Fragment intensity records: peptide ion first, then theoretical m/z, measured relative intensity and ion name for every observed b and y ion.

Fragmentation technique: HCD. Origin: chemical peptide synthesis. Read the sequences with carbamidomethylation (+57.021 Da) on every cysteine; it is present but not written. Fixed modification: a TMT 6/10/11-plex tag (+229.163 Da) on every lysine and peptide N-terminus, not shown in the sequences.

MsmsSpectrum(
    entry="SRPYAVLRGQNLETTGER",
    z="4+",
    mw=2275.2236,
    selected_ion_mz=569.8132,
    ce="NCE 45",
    peaks={175.119: (999, "y1"), 237.155: (160, "b2++"), 304.162: (50, "y2"), 317.202: (140, "b1"), 361.183: (180, "y3"), 367.213: (50, "b4++"), 391.575: (30, "b8+++"), 402.732: (150, "b5++"), 452.266: (220, "b6++"), 453.268: (40, "b10+++"), 462.231: (230, "y4"), 473.303: (90, "b2"), 491.283: (200, "b11+++"), 508.808: (150, "b7++"), 528.977: (110, "b12+++"), 563.278: (370, "y5"), 571.991: (170, "b13+++"), 615.369: (290, "b9++"), 687.360: (70, "y12++"), 692.321: (300, "y6"), 736.420: (110, "b11++"), 736.894: (100, "y13++"), 772.413: (120, "y14++"), 804.457: (60, "b5"), 805.405: (140, "y7"), 853.945: (50, "y15++"), 857.484: (100, "b13++"), 902.471: (140, "y16++"), 903.525: (140, "b6"), 919.448: (100, "y8"), 1104.528: (150, "y10")}
)

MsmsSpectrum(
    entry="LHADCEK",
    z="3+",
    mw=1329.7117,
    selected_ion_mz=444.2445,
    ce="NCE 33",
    peaks={240.660: (879, "b2++"), 276.179: (200, "b3++"), 333.178: (150, "y3++"), 333.692: (999, "b4++"), 343.254: (390, "b1"), 376.276: (789, "y1"), 413.708: (180, "b5++"), 478.229: (60, "b6++"), 480.313: (599, "b2"), 494.740: (30, "y6++"), 505.318: (569, "y2"), 551.350: (90, "b3"), 665.349: (490, "y3"), 666.377: (330, "b4"), 780.376: (270, "y4"), 851.413: (80, "y5")}
)

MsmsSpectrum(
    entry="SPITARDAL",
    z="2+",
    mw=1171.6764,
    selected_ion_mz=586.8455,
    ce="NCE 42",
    peaks={132.102: (120, "y1"), 203.139: (90, "y2"), 317.202: (999, "b1"), 428.266: (210, "b6++"), 474.267: (210, "y4"), 485.780: (360, "b7++"), 521.298: (130, "b8++"), 527.339: (679, "b3"), 545.304: (110, "y5"), 628.387: (500, "b4"), 646.352: (200, "y6"), 699.424: (190, "b5"), 759.436: (110, "y7"), 856.489: (779, "y8")}
)

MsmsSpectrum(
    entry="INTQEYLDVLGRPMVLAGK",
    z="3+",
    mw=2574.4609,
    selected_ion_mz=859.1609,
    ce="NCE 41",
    peaks={343.254: (999, "b1"), 376.276: (779, "y1"), 433.297: (619, "y2"), 457.297: (519, "b2"), 472.794: (30, "y7++"), 504.334: (699, "y3"), 550.844: (70, "y8++"), 558.345: (310, "b3"), 579.355: (50, "y9++"), 617.418: (519, "y4"), 635.897: (80, "y10++"), 685.431: (769, "y11++"), 686.403: (480, "b4"), 716.487: (220, "y5"), 742.945: (60, "y12++"), 815.446: (839, "b5"), 816.451: (370, "b12++"), 847.527: (90, "y6"), 881.018: (120, "y14++"), 930.498: (50, "b14++"), 944.580: (759, "y7"), 978.509: (380, "b6"), 1009.569: (40, "y16++"), 1036.574: (50, "b16++"), 1091.593: (140, "b7"), 1100.604: (50, "b18++"), 1117.114: (140, "y18++"), 1157.703: (90, "y9"), 1206.620: (629, "b8"), 1270.787: (50, "y10"), 1305.689: (130, "b9"), 1369.855: (80, "y11"), 1418.773: (80, "b10"), 1484.882: (90, "y12"), 1597.966: (60, "y13")}
)

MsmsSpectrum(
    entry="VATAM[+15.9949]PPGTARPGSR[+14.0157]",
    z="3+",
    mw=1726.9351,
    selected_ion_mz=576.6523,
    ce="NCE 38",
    peaks={189.135: (390, "y1"), 329.193: (150, "y6++"), 329.239: (420, "b1"), 333.188: (20, "y3"), 400.276: (260, "b2"), 408.228: (30, "y8++"), 430.241: (509, "y4"), 456.754: (130, "y9++"), 501.323: (330, "b3"), 505.281: (789, "y10++"), 572.361: (999, "b4"), 614.317: (30, "y12++"), 649.858: (30, "b11++"), 664.841: (60, "y13++"), 700.359: (170, "y14++"), 719.396: (370, "b5"), 770.411: (50, "b14++"), 815.448: (60, "y8"), 912.501: (90, "y9"), 1009.554: (110, "y10")}
)

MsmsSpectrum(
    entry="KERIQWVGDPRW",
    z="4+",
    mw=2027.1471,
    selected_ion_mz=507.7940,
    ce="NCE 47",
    peaks={205.097: (40, "y1"), 287.143: (20, "y4++"), 291.529: (80, "b3+++"), 294.218: (60, "b1++"), 329.223: (30, "b4+++"), 358.739: (110, "b2++"), 361.198: (60, "y2"), 371.910: (180, "b5+++"), 433.936: (70, "b6+++"), 436.790: (90, "b3++"), 458.251: (999, "y3"), 466.959: (20, "b7+++"), 485.966: (20, "b8+++"), 493.332: (190, "b4++"), 524.308: (60, "b9+++"), 557.361: (230, "b5++"), 587.428: (20, "b1"), 650.401: (50, "b6++"), 716.471: (20, "b2"), 728.445: (10, "b8++"), 785.959: (10, "b9++")}
)

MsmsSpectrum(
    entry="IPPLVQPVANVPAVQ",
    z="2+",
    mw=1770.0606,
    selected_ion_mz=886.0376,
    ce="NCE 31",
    peaks={147.076: (70, "y1"), 246.145: (100, "y2"), 317.182: (20, "y3"), 343.254: (320, "b1"), 414.235: (619, "y4"), 440.307: (20, "b2"), 513.303: (30, "y5"), 537.360: (170, "b3"), 650.444: (190, "b4"), 749.512: (360, "b5"), 877.571: (999, "b6"), 894.504: (10, "y9"), 1073.692: (110, "b8"), 1144.729: (80, "b9"), 1258.772: (240, "b10"), 1357.840: (380, "b11")}
)